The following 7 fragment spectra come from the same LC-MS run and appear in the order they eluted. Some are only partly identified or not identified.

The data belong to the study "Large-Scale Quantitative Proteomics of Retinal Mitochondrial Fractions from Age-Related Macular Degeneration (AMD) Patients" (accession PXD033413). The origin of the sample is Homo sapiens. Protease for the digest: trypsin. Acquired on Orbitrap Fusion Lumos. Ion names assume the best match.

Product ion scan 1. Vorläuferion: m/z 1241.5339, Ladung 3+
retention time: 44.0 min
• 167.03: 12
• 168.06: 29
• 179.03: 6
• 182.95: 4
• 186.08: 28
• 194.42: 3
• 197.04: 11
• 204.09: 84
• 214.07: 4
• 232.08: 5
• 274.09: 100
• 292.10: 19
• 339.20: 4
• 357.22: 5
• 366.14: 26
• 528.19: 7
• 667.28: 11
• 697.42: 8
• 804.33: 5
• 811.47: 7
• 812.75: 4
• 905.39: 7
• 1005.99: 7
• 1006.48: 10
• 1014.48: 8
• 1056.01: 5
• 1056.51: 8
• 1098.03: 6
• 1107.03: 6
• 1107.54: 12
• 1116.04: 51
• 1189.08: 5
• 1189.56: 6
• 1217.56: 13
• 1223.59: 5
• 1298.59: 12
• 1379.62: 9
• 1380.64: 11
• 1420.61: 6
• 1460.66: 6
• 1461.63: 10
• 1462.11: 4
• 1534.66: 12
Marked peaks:
ion	m/z
HexNAc-2H2O oxonium	168.06
HexNAc-H2O oxonium	186.08
HexNAc oxonium	204.09
NeuAc-H2O oxonium	274.09
NeuAc oxonium	292.10
b4-H2O+	339.20
b4+	357.22
HexHexNAc oxonium	366.14
Hex2HexNAc oxonium	528.19
y6+	667.28
b7+	697.42
y7+	804.33
b8+	811.47
y8+	905.39
Y0++	1014.48
Y1++	1116.04
Y1+Fuc++	1189.08
Y2++	1217.56
Y3++	1298.59
Y4++	1379.62
Y5++	1460.66
Putative IDs:
  VASVININPN[Glycan:HexNAc3Hex4Fuc1NeuAc1]TTHSTGSC[Carbamidomethyl]R (confidence 90%)
Chemical formula: C147H244N32O77S | Precursor error: -2.2 ppm | Organism: Homo sapiens

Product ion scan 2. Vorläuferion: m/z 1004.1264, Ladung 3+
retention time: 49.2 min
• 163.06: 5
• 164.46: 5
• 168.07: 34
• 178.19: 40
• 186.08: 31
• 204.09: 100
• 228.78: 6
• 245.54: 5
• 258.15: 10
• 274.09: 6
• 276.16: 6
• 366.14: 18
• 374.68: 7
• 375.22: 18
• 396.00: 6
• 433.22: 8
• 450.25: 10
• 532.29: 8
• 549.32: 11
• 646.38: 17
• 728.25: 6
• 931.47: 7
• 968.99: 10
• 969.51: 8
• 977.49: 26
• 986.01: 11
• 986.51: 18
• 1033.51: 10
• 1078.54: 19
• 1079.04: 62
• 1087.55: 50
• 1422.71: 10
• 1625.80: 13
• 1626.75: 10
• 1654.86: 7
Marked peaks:
ion	m/z
HexNAc-2H2O oxonium	168.07
HexNAc-H2O oxonium	186.08
HexNAc oxonium	204.09
y2-H2O+	258.15
y2+	276.16
HexHexNAc oxonium	366.14
y3+	375.22
b4-NH3+	433.22
b4+	450.25
b5-NH3+	532.29
b5+	549.32
y6+	646.38
b9-H2O+	931.47
Y0++	986.01
Y0++ isotope	986.51
b10-H2O+	1078.54
Y1++	1087.55
y13+	1422.71
Putative IDs:
  QAIHVGNQTFNDGTIVEK carrying about 1038 Da of N-glycan of unsettled composition, taking the precursor as the M+1 isotope peak (confidence 90%)

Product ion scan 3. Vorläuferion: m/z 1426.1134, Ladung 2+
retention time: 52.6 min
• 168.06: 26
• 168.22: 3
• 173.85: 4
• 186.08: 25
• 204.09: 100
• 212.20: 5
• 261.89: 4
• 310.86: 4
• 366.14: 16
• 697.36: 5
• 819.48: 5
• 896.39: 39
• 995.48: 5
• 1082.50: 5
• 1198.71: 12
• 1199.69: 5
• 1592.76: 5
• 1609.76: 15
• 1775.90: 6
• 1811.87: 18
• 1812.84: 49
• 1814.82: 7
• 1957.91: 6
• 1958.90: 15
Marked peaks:
ion	m/z
HexNAc-2H2O oxonium	168.06
HexNAc-H2O oxonium	186.08
HexNAc oxonium	204.09
HexHexNAc oxonium	366.14
y7+	896.39
y8+	995.48
y9+	1082.50
Y1+	1811.87
Y1+Fuc+	1957.91
Y1+Fuc+ isotope	1958.90
Putative IDs:
  LVAN[Glycan:HexNAc3Hex3Fuc1]ESVPFETSC[Carbamidomethyl]R with an M+1 precursor (confidence 90%)
Chemical formula: C116H188N22O58S | Organism: Homo sapiens

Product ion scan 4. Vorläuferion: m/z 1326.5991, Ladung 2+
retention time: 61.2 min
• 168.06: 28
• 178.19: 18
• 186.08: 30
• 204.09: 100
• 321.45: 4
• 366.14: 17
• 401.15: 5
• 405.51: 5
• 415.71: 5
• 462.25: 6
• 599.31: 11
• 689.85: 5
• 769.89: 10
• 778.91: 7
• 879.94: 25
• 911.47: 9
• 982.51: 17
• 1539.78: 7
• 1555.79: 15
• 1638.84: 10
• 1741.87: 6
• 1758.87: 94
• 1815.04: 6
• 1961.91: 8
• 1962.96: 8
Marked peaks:
ion	m/z
HexNAc-2H2O oxonium	168.06
HexNAc-H2O oxonium	186.08
HexNAc oxonium	204.09
HexHexNAc oxonium	366.14
y3+	462.25
y4+	599.31
Y1++	879.94
y7+	911.47
y8+	982.51
Y0+	1555.79
Y1+	1758.87
Putative IDs:
  SAN[Glycan:HexNAc3Hex3]STLAQALHWTR with an M+1 precursor (confidence 90%)
Chemical formula: C109H175N25O51 | Organism: Homo sapiens

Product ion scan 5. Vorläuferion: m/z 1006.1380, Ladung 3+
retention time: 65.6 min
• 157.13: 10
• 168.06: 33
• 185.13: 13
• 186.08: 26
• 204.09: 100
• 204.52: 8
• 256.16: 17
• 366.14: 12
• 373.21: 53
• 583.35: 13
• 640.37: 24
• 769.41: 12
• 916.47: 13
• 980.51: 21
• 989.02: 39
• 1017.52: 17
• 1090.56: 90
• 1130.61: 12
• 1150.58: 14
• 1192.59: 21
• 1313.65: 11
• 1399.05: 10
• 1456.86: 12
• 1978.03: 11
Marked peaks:
ion	m/z
a2+	157.13
HexNAc-2H2O oxonium	168.06
b2+	185.13
HexNAc-H2O oxonium	186.08
HexNAc oxonium	204.09
b3+	256.16
HexHexNAc oxonium	366.14
y3+	373.21
y5+	583.35
y6+	640.37
y7+	769.41
y8+	916.47
Y0++	989.02
y9+	1017.52
Y1++	1090.56
y10+	1130.61
Putative IDs:
  ALAYGEKNLTFEGPLPEK with an N-glycan of about 1038 Da, composition not settled, taking the precursor as the M+1 isotope peak (confidence 90%)

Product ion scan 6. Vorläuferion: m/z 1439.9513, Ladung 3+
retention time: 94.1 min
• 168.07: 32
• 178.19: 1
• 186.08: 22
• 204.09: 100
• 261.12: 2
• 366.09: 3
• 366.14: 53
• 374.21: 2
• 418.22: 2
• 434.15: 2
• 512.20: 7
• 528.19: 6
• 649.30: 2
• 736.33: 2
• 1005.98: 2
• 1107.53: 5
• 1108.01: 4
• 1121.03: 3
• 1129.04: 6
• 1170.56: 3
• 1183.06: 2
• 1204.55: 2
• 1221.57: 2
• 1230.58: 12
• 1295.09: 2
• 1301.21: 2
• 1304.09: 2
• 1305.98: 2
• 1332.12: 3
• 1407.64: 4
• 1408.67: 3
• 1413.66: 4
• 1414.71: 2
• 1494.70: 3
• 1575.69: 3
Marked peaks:
ion	m/z
HexNAc-2H2O oxonium	168.07
HexNAc-H2O oxonium	186.08
HexNAc oxonium	204.09
int(PY)	261.12
HexHexNAc oxonium	366.14
int(PYI)	374.21
HexHexNAcFuc oxonium	512.20
Hex2HexNAc oxonium	528.19
y5+	649.30
y6+	736.33
y18++	1005.98
Y0++	1129.04
y11+	1221.57
Y1++	1230.58
Y2++	1332.12
b13+	1408.67
Putative IDs:
  VFPYISVMVNNGSLSYDHSK with an N-glycan of about 2061 Da, composition not settled (confidence 90%)

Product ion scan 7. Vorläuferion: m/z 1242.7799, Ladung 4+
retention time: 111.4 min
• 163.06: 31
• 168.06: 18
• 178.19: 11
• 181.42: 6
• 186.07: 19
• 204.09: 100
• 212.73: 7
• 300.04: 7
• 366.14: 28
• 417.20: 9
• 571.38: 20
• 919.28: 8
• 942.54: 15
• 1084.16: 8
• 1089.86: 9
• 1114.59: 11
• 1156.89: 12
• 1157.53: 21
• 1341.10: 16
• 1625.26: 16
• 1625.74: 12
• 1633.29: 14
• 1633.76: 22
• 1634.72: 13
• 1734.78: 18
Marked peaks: nothing assigned
Putative IDs: unassigned